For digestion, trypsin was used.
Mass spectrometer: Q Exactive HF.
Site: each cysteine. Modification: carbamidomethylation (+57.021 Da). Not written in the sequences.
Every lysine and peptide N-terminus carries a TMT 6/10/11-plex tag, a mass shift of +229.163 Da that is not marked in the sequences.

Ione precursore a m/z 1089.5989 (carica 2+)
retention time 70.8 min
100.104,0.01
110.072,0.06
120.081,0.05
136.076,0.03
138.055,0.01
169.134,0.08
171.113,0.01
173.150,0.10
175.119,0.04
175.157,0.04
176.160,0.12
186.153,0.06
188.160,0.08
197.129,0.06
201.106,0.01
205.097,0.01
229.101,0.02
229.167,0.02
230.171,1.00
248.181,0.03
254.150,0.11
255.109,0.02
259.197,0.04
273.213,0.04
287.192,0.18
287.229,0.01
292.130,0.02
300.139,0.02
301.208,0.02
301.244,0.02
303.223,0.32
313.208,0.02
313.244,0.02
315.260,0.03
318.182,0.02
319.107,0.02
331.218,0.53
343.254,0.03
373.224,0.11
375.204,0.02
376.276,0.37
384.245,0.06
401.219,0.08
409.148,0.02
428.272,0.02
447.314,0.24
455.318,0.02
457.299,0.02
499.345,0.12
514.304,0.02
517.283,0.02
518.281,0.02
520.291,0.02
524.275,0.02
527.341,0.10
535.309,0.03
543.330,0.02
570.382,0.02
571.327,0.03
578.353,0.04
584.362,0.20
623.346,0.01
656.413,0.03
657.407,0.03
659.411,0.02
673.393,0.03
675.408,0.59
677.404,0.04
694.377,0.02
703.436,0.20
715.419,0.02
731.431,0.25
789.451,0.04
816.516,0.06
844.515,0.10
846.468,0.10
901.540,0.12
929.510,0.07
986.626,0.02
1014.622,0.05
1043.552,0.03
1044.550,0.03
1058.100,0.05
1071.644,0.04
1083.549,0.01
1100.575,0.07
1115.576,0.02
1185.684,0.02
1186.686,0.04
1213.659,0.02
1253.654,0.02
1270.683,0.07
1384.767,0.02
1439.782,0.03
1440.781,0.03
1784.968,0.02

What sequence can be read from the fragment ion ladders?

The precursor m/z of 1089.5989 at charge 2+ translates to a neutral mass of 2177.183 Da.

The y ladder begins at 19.018 (water plus a proton) and is read from the C-terminus:
y1 376.276: +357.258 = K(+229.16)
y2 447.314: +71.038 = A
y3 578.353: +131.039 = M
y4 675.408: +97.055 = P
y5 789.451: +114.043 = N
y6 846.468: +57.017 = G
The whole peptide (MH+) lies 1331.72 above the last y ion, matching a stretch of undetermined residues

b series from the N-terminal end, starting value H+ (1.007):
b1 331.218: +330.211 = T with the terminal +229.16
b2 428.272: +97.054 = P
b3 527.341: +99.069 = V
b4 584.362: +57.021 = G
b5 731.431: +147.069 = F
b6 844.515: +113.084 = L/I
b7 901.540: +57.025 = G
b8 1014.622: +113.082 = L/I
b9 1071.644: +57.022 = G
b10 1185.684: +114.040 = N

The complement of y 846.468 lies 147.05 from b 1185.684: M(+15.99)

Record: peptide TPVGFIGLGNM(+15.99)GNPMAK, matched; mass 2177.174 Da, calculated. Note that the steps do not separate L from I.

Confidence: confident
Fragment assignments: {"immonium F": 120.08, "internal-PV-CO": 169.13, "internal-IG": 171.11, "internal-PV": 197.13, "internal-PM-CO": 201.11, "internal-GF": 205.10, "internal-PM": 229.10, "cleaved tag": 230.17, "internal-PVG": 254.15, "internal-PMA": 300.14, "a1": 303.22, "internal-GFI": 318.18, "internal-GNM(+15.99)": 319.11, "b1": 331.22, "internal-GFIG": 375.20, "y1": 376.28, "internal-PVGF": 401.22, "b2": 428.27, "y2": 447.31, "a3": 499.35, "internal-PVGFI": 514.30, "b3": 527.34, "internal-PVGFIG": 571.33, "y3": 578.35, "b4": 584.36, "y4": 675.41, "a5": 703.44, "b5": 731.43, "y5": 789.45, "a6": 816.52, "b6": 844.52, "y6": 846.47, "b7": 901.54, "y7-CH4SO": 929.51, "a8": 986.63, "b8": 1014.62, "y8-CH4SO": 1043.55, "y8-CH4SO M+1": 1044.55, "b9": 1071.64, "y9-CH4SO": 1100.58, "b10": 1185.68, "y10-CH4SO": 1213.66, "y11-CH4SO": 1270.68, "b13-CH4SO": 1439.78, "b13-CH4SO M+1": 1440.78}